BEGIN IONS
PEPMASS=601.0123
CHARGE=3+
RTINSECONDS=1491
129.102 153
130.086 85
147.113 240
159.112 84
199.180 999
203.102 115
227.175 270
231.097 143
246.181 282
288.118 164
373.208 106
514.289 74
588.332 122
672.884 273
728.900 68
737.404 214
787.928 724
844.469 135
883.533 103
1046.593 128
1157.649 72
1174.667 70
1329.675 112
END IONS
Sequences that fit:
* LITEGLQYVRPGVEVK (secure, 99%)
Modified residues: none
Molecular formula: C82H137N21O24
Monoisotopic mass: 1800.0145 Da
Mass error: +0.3 ppm
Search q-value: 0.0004
Measured neutral mass: 1800.015 Da
Peaks accounted for:
129.102  y1-H2O
130.086  y1-NH3
147.113  y1
199.180  a2
203.102  int(TE-CO)
227.175  b2
231.097  int(TE)
246.181  y2
288.118  int(TEG)
514.289  b5
672.884  y12(2+)
737.404  y13(2+)
787.928  y14(2+)
844.469  y15(2+)
883.533  y8
1046.593  y9

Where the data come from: Metaproteomic analysis of biological traces recovered from historical garments to identify proteins from humans, microbes and other organisms. Thirteen textile samples were analysed. Experimental condition: material: biological traces on historical clothing; extract: SDS-PAGE single band, trypsin digest. The sample was digested using trypsin. Recorded on Orbitrap Astral.